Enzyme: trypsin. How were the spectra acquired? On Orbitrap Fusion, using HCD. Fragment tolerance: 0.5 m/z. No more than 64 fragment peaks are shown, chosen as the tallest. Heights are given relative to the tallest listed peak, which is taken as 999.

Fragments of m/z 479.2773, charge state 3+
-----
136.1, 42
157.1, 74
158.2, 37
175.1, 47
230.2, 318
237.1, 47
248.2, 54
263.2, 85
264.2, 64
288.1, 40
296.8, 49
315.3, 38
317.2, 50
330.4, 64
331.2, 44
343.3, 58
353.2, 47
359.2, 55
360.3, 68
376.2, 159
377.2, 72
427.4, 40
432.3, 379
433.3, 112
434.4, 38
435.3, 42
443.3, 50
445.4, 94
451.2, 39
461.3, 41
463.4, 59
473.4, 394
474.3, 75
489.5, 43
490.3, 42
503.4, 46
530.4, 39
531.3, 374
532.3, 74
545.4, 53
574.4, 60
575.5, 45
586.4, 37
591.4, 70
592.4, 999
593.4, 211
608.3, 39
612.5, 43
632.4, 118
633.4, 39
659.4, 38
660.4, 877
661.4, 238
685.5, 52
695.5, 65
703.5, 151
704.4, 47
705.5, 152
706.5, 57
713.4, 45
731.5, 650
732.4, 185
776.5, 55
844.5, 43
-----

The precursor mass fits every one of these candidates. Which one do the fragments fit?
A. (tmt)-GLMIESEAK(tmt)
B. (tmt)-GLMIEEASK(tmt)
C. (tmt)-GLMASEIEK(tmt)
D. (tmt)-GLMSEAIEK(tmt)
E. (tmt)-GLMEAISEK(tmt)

E, that is, (tmt)-GLMEAISEK(tmt). Matched b and y ions stand at 3 for A, 4 for B, 3 for C, 3 for D and 11 for E.

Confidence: high, 85%
Assigned peaks:
mz,ion
353.2,y4^2+
376.2,y1
473.4,precursor-H2O^3+
503.4,a3
531.3,b3
532.3,b3 isotope
574.4,y3-H2O
592.4,y3
593.4,y3 isotope
632.4,a4
660.4,b4
661.4,b4 isotope
703.5,a5
705.5,y4
706.5,y4 isotope
713.4,b5-H2O
731.5,b5
732.4,b5 isotope
776.5,y5
844.5,b6